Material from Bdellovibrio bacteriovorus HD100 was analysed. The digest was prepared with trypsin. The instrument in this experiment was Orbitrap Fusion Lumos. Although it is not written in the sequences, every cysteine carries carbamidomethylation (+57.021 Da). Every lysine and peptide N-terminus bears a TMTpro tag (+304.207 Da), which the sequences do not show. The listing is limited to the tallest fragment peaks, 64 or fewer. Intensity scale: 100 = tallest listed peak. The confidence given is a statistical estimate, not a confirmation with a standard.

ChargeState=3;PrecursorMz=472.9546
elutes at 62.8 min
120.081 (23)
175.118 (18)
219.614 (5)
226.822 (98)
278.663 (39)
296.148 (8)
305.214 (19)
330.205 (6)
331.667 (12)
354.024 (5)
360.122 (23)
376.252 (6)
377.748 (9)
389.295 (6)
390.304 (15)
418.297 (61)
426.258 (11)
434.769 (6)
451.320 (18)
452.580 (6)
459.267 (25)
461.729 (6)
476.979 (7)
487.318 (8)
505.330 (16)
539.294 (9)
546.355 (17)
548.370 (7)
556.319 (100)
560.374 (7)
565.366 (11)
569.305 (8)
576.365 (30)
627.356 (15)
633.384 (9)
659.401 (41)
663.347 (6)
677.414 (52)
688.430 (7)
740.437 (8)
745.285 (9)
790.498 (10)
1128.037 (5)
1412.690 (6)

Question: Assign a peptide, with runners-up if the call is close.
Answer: LSATLAPGNIR (confidence 0.99)

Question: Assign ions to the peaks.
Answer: 175.118 y1, 459.267 y4, 556.319 y5, 278.663 y5++, 627.356 y6, 740.437 y7, 418.297 b1, 505.330 b2, 576.365 b3, 677.414 b4, 790.498 b5, 539.294 y5-NH3, 487.318 b2-H2O, 659.401 b4-H2O, 390.304 a1, 548.370 a3, 305.214 whole tag

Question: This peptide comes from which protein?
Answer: Cell wall surface anchor family protein (Bd2582, Q6MK32), residues 810 to 820.

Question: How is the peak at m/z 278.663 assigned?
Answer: m/z 278.663 is y5++: the last 5 residues (PGNIR), charge 2+.

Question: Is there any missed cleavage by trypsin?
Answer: Zero missed sites.

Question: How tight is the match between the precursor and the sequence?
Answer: Against the calculated m/z of 472.9546, the error is -0.1 ppm.